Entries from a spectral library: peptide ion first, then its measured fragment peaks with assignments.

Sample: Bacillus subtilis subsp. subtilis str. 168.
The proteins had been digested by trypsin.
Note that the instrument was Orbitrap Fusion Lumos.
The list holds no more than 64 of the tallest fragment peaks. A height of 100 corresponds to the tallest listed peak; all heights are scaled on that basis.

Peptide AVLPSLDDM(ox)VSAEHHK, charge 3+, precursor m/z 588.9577
(1198.504,1); (1184.499,2) = y10; (1069.471,1) = y9;
(954.444,2) = y8; (825.414,4); (807.409,2) = y7;
(797.879,23) = y14^2; (788.874,2) = y14-H2O^2; (774.332,2);
(766.382,2) = y14-CH4SO^2 M+1; (765.880,1) = y14-CH4SO^2; (760.892,8);
(760.391,1); (741.338,100); (732.332,6);
(710.370,2); (709.340,10); (708.342,5) = y6;
(700.333,1); (692.812,8) = y12^2; (690.332,1) = y6-H2O;
(683.805,1) = y12-H2O^2; (677.290,3); (675.266,1) = internal PSLDDM(ox);
(668.286,2); (653.826,2); (649.295,3) = y11^2;
(621.309,2) = y5; (597.284,2); (596.783,2);
(592.754,2) = y10^2; (582.302,3); (550.273,1) = y4;
(535.240,2) = y9^2; (532.256,31) = y14^3; (528.230,4) = internal PSLDD;
(526.252,2); (507.598,1); (494.561,26) = y13^3;
(488.892,3); (473.562,2); (473.229,2);
(421.230,2) = y3; (413.203,2) = internal PSLD; (332.145,3);
(284.197,16) = b3; (284.172,3) = y2; (280.165,1);
(243.134,3); (239.175,6); (215.139,3);
(185.092,2) = internal PS; (178.280,9); (171.113,27) = b2;
(143.118,24) = a2
Est. probability: 0.99

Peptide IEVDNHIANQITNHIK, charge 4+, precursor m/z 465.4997
(1703.162,7); (1021.468,9); (1006.495,9) = b9;
(865.438,6); (791.442,8); (781.394,8);
(759.896,19); (725.430,20) = y6; (641.841,12);
(612.346,84) = y5; (609.740,6); (582.970,42) = y15^3 M+1;
(582.636,23) = y15^3; (576.633,30); (567.781,24) = b10^2;
(551.259,7); (539.622,74) = y14^3; (538.271,7);
(533.946,7); (512.265,23); (511.299,10) = y4;
(468.591,13) = y12^3 M+1; (468.256,11) = y12^3; (463.249,8);
(461.245,17) = parent-NH3^4; (460.249,6); (456.196,6);
(448.118,9); (446.716,12); (432.088,7);
(426.423,6); (416.552,6); (378.856,7);
(375.789,6); (353.157,15) = internal TNH; (330.862,6);
(320.450,6); (294.144,6); (275.483,5);
(243.134,55) = b2; (243.109,7) = internal NQ; (223.062,6);
(215.139,45) = a2; (201.123,14); (197.129,8);
(178.720,6); (178.279,100); (172.962,5);
(172.958,5); (168.277,5); (163.153,5);
(162.653,5); (159.284,5); (155.533,5);
(153.016,4); (151.918,5); (147.113,6) = y1;
(139.390,5); (129.499,4)
Est. probability: 0.99

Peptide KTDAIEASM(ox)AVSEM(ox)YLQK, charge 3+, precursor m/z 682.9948
(1133.549,8) = b11; (1084.532,15) = y9; (1034.482,35) = b10;
(1013.497,17) = y8; (1001.504,5); (963.444,13) = b9;
(951.971,7); (950.937,10) = b17^2; (949.497,4) = y8-CH4SO;
(914.428,100) = y7; (896.420,4) = y7-H2O; (886.906,8) = b16^2;
(850.430,12) = y7-CH4SO; (843.742,29); (843.407,10);
(843.074,4); (830.365,4) = b15^2; (827.396,15) = y6;
(817.414,6) = b8 M+1; (816.407,6) = b8; (798.397,5) = b8-H2O;
(789.053,9); (765.709,7); (749.336,6) = b14^2 M+1;
(748.834,6) = b14^2; (729.377,9) = b7; (698.354,9) = y5;
(679.579,8); (677.324,12) = parent-NH3^3; (676.994,7) = parent-H2O^3;
(668.007,4); (667.314,4); (661.663,8) = parent-CH4SO^3;
(658.341,13) = b6; (610.795,5) = b12^2; (567.279,22) = b11^2;
(553.281,10); (551.319,12) = y4; (547.806,4);
(542.770,5) = y9^2; (529.298,15) = b5; (517.745,23) = b10^2;
(507.253,9) = y8^2; (503.746,8); (482.226,11) = b9^2;
(473.221,22) = b9-H2O^2; (457.718,7) = y7^2; (429.089,5);
(408.708,4) = b8^2; (399.703,10) = b8-H2O^2; (388.255,7) = y3;
(364.150,4); (364.117,4) = internal SEM(ox); (275.171,15) = y2;
(258.145,7) = y2-NH3; (199.144,10); (178.284,7);
(178.279,27); (171.149,12); (147.113,12) = y1;
(143.118,4); (136.076,7) = Imm-Y; (130.086,7) = y1-NH3;
(129.102,9) = y1-H2O
Est. probability: 0.99

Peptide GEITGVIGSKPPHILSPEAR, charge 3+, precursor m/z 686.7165
(1980.756,8); (1731.648,8); (1342.594,7);
(1232.211,8); (1116.615,36) = y10; (1107.003,9);
(1019.559,11) = y9; (954.443,7); (944.968,8);
(939.278,7); (937.045,7); (890.414,8);
(880.498,61) = y17^2 M+1; (879.996,51) = y17^2; (870.457,7);
(829.473,55) = y16^2; (801.464,18) = y15^2 M+1; (800.962,15) = y15^2;
(795.394,7); (791.427,8); (785.837,8);
(785.451,20) = y7; (751.929,98) = y14^2 M+1; (751.687,8);
(751.428,94) = y14^2; (726.869,9); (694.886,100) = y13^2;
(681.002,8); (680.714,12) = parent-H2O^3; (674.215,8);
(672.367,11) = y6; (670.378,13) = b7; (666.877,19) = y12^2 M+1;
(666.375,14) = y12^2; (655.830,7); (637.347,10) = b13^2;
(633.183,7); (630.962,8); (625.028,15);
(614.345,7) = y11-NH3^2; (587.334,32); (559.282,13) = y5;
(558.811,71) = y10^2; (557.292,26) = b6; (539.282,12) = b6-H2O;
(533.928,8); (529.298,10) = a6; (500.641,8);
(500.095,8); (472.251,9) = y4; (401.203,24) = b4;
(395.545,7); (381.507,7); (351.337,7);
(300.155,15) = b3; (258.145,10) = internal TGV; (246.156,18) = y2;
(215.139,11) = internal IT; (193.147,7); (178.283,38);
(178.278,62); (175.119,10) = y1; (159.076,11) = a2;
(129.102,9)
Est. probability: 0.99